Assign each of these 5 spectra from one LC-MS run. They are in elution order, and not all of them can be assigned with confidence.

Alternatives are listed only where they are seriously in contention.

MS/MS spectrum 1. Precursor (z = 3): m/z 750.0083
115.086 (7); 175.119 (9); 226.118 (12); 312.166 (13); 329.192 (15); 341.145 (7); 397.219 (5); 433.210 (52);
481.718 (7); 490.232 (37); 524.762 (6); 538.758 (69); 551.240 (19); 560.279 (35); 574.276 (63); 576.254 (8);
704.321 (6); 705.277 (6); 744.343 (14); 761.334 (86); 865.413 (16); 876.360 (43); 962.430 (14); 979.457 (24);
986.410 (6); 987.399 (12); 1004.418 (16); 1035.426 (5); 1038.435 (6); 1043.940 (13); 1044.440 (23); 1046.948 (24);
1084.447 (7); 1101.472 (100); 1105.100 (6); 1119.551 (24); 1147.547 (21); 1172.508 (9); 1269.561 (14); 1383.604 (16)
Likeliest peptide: (+304.21)-REC(+57.02)DNPAPQN(+0.98)GGASC(+57.02)PGR
Est. probability: 0.99
PTMs: a TMTpro tag on the N-terminus, carbamidomethylation on C3, deamidation on N10 and carbamidomethylation on C15
Precursor error: -2.3 ppm
Intensity explained: 84%
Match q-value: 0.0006
Observed mass: 2247.003 Da
Stretches of unproven order: R1-D4, G11-A13, S14-C15, P16-G17
Peaks accounted for: 1101.472 = y11, 761.334 = y8, 538.758 = b6^2, 574.276 = b7^2, 433.210 = b4^2, 876.360 = y9, 490.232 = b5^2, 1119.551 = a7, 979.457 = b5, 1147.547 = b7, 551.240 = y11^2, 865.413 = b4, 1383.604 = y14, 1004.418 = y10, 329.192 = y3, 962.430 = b5-NH3, 1269.561 = y13, 744.343 = b10^2, 312.166 = y3-NH3, 987.399 = y10-NH3, 226.118 = internal PQ, 175.119 = y1, 1172.508 = y12, 576.254 = y5, 481.718 = b5-NH3^2, 341.145 = internal PQN(+0.98), 1084.447 = y11-NH3, 986.410 = y10-H2O

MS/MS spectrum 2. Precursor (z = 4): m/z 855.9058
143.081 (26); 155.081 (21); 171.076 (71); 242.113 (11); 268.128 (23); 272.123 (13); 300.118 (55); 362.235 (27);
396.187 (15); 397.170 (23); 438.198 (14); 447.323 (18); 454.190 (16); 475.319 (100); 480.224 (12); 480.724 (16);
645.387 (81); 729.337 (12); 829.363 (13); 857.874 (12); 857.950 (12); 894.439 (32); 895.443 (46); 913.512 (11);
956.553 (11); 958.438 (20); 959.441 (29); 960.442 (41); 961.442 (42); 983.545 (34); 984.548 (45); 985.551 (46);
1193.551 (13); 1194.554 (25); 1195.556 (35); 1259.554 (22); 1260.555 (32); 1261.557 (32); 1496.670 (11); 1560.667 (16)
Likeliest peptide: (+304.21)-GLP(+15.99)GP(+15.99)PGAP(+15.99)GPQGFQGPP(+15.99)GEP(+15.99)GEP(+15.99)GASGPM(+15.99)GPR
Est. probability: 0.15
Lower-ranked matches: (+304.21)-GLP(+15.99)GPP(+15.99)GAP(+15.99)GP(+15.99)QGFQGPPGEP(+15.99)GEP(+15.99)GASGPM(+15.99)GPR (0.15)
Observed mass: 3419.594 Da
Peaks accounted for (best match): 475.319 = b2, 645.387 = b4, 300.118 = internal P(+15.99)GE, 983.545 = b8, 894.439 = y10-CH4SO, 362.235 = b1, 268.128 = internal GP(+15.99)P, 397.170 = internal PP(+15.99)GE, 958.438 = y10, 447.323 = a2, 396.187 = internal P(+15.99)GPQ, 438.198 = internal P(+15.99)GP(+15.99)PG, 1193.551 = y13-CH4SO, 242.113 = internal GAP(+15.99)

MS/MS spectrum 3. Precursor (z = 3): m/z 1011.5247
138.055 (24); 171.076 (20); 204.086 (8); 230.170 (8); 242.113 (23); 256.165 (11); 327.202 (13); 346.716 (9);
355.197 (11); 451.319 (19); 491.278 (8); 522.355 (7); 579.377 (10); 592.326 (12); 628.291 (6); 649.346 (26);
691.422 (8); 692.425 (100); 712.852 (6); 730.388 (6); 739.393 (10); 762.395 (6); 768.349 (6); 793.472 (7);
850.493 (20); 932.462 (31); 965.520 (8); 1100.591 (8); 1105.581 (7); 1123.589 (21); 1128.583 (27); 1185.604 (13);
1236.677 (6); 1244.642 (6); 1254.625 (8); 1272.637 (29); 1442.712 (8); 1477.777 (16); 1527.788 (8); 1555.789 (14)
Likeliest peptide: (+304.21)-GETGP(+15.99)P(+15.99)GPVGSP(+15.99)GLP(+15.99)GAIGTDGTP(+15.99)GAK(+304.21)
Est. probability: 0.75
Observed mass: 3031.552 Da
Peaks accounted for: 692.425 = y4, 932.462 = b7, 1272.637 = b11, 1128.583 = b9, 649.346 = b4, 242.113 = internal P(+15.99)GA, 1123.589 = y9, 171.076 = internal GP(+15.99), 850.493 = y6, 451.319 = y1, 1477.777 = y13, 1555.789 = b14, 1185.604 = b10, 592.326 = b3, 355.197 = internal LP(+15.99)GA, 579.377 = y3, 739.393 = y13^2, 346.716 = y4^2, 1442.712 = b13, 1527.788 = a14, 1100.591 = a9, 491.278 = b2, 1254.625 = b11-H2O, 965.520 = y7, 793.472 = y5, 1105.581 = y9-H2O, 522.355 = y2, 762.395 = b5, 1236.677 = y10, 730.388 = y13-H2O^2, 1244.642 = a11

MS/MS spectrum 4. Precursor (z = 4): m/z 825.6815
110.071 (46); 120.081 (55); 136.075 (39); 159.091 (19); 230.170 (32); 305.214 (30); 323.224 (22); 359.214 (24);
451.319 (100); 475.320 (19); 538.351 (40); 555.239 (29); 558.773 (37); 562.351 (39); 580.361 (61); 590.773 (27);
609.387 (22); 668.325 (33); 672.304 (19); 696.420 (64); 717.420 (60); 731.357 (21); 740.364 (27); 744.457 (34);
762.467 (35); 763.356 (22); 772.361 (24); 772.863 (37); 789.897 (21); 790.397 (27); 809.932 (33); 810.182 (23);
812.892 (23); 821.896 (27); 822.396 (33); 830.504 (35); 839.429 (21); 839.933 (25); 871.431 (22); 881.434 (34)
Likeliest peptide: (+304.21)-RM(+15.99)PC(+57.02)AEDYLSVVLN(+0.98)QLC(+57.02)VLHEK(+304.21)
Est. probability: 0.30
Lower-ranked matches: (+304.21)-RM(+15.99)PC(+57.02)AEDYLSVVLNQ(+0.98)LC(+57.02)VLHEK(+304.21) (0.10)
Observed mass: 3298.697 Da
Peaks accounted for (best match): 451.319 = y1, 580.361 = y2, 717.420 = y3, 110.071 = immonium H, 562.351 = y2-H2O, 136.075 = immonium Y, 772.863 = b10^2 isotope, 830.504 = y4, 822.396 = b11^2 isotope, 305.214 = cleaved tag, 821.896 = b11^2, 590.773 = b7^2, 359.214 = y3^2, 772.361 = b10^2, 812.892 = b11-H2O^2, 871.431 = b12^2, 763.356 = b10-H2O^2, 672.304 = b8^2

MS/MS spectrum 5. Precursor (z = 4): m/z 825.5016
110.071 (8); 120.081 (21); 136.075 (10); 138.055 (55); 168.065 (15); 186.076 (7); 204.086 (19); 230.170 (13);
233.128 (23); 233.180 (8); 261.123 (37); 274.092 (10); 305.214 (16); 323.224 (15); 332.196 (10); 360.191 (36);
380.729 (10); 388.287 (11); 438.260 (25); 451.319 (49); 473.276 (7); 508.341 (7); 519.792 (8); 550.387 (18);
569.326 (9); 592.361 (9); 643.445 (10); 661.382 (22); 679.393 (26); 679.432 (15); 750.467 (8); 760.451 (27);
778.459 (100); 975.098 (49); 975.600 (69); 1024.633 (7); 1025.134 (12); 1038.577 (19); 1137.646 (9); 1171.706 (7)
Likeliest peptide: (+304.21)-SSLSVPYVIVPLK(+304.21)TGLQEVEVK(+304.21) at M+1
Est. probability: 0.90
PTMs: a TMTpro tag on the N-terminus, a TMTpro tag on K13 and a TMTpro tag on K22
Intensity explained: 69%
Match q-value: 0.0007
Observed mass: 3297.977 Da (M+1 peak)
Stretches of unproven order: S1-L3, P6-Y7, P11-V19
Peaks accounted for: 778.459 = b5, 975.600 = y12^2 isotope, 451.319 = y1, 975.098 = y12^2, 261.123 = internal PY, 360.191 = internal VPY, 760.451 = b5-H2O, 679.393 = b4, 233.128 = internal PY-CO, 661.382 = b4-H2O, 1038.577 = b7, 550.387 = y2, 305.214 = cleaved tag, 679.432 = y3, 1025.134 = y13^2 isotope, 136.075 = immonium Y, 643.445 = internal PLK(+304.21), 592.361 = b3, 1137.646 = b8, 750.467 = a5, 473.276 = internal PYVI, 1024.633 = y13^2

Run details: The sample originates from Homo sapiens. Enzymatic digestion was performed using trypsin. Fragmentation: HCD; instrument: Orbitrap Exploris 480.